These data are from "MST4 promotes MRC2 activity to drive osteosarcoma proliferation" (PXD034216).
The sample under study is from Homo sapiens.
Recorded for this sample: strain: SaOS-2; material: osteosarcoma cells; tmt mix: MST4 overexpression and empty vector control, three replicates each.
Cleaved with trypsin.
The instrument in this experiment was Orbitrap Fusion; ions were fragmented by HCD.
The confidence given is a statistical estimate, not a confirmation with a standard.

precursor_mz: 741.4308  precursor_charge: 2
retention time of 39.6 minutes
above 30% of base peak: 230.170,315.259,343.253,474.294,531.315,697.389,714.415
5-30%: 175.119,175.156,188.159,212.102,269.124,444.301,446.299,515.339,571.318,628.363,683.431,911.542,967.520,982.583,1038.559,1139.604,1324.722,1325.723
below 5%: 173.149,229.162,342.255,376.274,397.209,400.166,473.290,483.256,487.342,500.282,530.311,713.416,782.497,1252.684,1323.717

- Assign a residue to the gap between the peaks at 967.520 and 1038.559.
  The gap equals 71.039 and corresponds to alanine (A), which has a residue mass of 71.037.

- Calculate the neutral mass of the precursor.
  It comes to 1480.847 Da, via (m/z − 1.00728) × 2.

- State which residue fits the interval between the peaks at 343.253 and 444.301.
  The two peaks differ by 101.048; this matches threonine (T), residue mass 101.048.

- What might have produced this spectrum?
  1. [TMT6plex]-LTAPAVEAPVER - 99%

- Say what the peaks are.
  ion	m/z
y1+	175.119
y4+	500.282
y5+	571.318
y9+	967.520
y10+	1038.559
y11+	1139.604
b1+	343.253
b2+	444.301
b3+	515.339
b5+	683.431
b6+	782.497
b7+	911.542
b8+	982.583
y4-NH3+	483.256
a1+	315.259
a3+	487.342
int PAVE	397.209
tag ion	230.170